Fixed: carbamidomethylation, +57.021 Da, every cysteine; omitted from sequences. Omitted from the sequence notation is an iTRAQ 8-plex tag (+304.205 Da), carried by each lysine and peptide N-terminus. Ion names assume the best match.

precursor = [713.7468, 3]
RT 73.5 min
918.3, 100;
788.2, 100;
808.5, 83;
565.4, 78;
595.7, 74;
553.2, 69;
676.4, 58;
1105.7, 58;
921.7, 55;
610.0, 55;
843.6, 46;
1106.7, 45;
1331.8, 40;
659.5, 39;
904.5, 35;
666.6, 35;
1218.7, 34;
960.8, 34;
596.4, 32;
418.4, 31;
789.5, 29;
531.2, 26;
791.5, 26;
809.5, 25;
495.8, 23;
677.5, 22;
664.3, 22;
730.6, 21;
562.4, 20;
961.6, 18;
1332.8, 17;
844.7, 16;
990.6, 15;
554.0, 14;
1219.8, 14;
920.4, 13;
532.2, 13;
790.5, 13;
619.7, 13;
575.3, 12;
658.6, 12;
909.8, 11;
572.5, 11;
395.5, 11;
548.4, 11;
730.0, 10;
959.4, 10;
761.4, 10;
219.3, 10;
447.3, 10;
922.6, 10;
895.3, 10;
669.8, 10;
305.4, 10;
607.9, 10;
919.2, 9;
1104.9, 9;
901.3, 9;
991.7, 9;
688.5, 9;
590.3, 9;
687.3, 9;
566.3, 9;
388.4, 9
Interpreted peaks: {"y2+ +KN": 565.4, "y4+ +NE": 808.5, "y5+ +L": 921.7, "y7++ +DI": 575.3, "b1+ +L": 418.4, "b3+ +LQ": 659.5, "b4+ +A": 730.6, "b5+ +L": 843.6, "b6+ +M(ox)": 990.6, "b6++": 495.8, "b7+ +D": 1105.7, "b7++": 553.2, "b8+ +I": 1218.7, "b8++": 610.0, "b9+ +L": 1331.8, "b9++": 666.6, "b11++ +NE": 788.2, "y2-NH3+": 548.4, "y3-H2O+": 676.4, "y2+ M+1": 566.3, "y3-H2O+ M+1": 677.5, "y4+ M+1": 809.5, "b5+ M+1": 844.7, "y5+ M+1": 922.6, "b6+ M+1": 991.7, "b7+ M+1": 1106.7, "b8+ M+1": 1219.8, "b9+ M+1": 1332.8}
Peptide candidates:
* LLQALM(ox)DILNEKN (0.99)
Calculated mass: 2138.2230 Da
Matched intensity: 60%
Cleavages seen: 9 of 12
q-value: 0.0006
Observed mass: 2138.219 Da

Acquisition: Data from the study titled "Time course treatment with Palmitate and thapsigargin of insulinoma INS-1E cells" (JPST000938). Organism(s): Rattus rattus. The digesting enzyme was trypsin. MS instrument: LTQ Orbitrap Velos | fragmentation: CID. Expect fragment mass errors of up to 0.5 m/z.